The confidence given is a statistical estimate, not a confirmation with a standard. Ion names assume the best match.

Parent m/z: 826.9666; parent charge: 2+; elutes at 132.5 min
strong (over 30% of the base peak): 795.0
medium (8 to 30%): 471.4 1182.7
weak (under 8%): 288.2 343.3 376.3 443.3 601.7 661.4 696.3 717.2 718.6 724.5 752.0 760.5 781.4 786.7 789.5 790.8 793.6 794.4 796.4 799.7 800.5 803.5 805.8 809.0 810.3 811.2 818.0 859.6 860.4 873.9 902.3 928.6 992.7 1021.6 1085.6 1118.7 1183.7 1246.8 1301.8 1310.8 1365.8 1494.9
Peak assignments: y2+ = 288.2, y5+ = 661.4, y10+ = 1182.7, y11+ = 1310.8, b1+ = 343.3, b2+ = 471.4, b7+ = 992.7, b10+ = 1365.8, precursor-H2O++ = 818.0, y10+ 13C = 1183.7
What it could be:
1) [+229.1629]-LQPPEVVPM[+15.9949]ELR: 99%
Modifications: a TMT 6/10/11-plex tag on the N-terminus and oxidation on M9; Chemical formula: C71[13C]4H126N17[15N]O21S; Calculated monoisotopic mass: 1651.9170 Da; Error: +1.0 ppm; Intensity explained: 20%; Bond coverage: 4 of 11; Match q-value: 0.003; Protein match: E3 ubiquitin-protein ligase TRIM11 (TRIM11, Q96F44); Position in protein: 259-270; Taxon: Homo sapiens; Observed mass: 1651.919 Da

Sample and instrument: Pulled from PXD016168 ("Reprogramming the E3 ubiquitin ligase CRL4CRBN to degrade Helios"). Taxon: Homo sapiens. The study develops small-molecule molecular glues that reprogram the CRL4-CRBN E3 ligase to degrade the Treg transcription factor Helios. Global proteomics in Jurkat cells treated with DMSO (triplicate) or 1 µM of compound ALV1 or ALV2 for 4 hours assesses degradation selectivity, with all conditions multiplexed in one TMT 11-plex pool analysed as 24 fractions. Conditions of this sample: run type: fraction series; strain: Jurkat; material: cells; health: T-cell acute lymphoblastic leukemia cell line; time: 4 hours; tmt channels: vehicle (DMSO) x3, ALV1 1 µM, ALV2 1 µM; fraction: 13. Proteins were cut into peptides with trypsin. MS2 spectra: CID, acquired on Orbitrap Fusion Lumos. Fragment masses are of low resolution, good to about 0.5 m/z.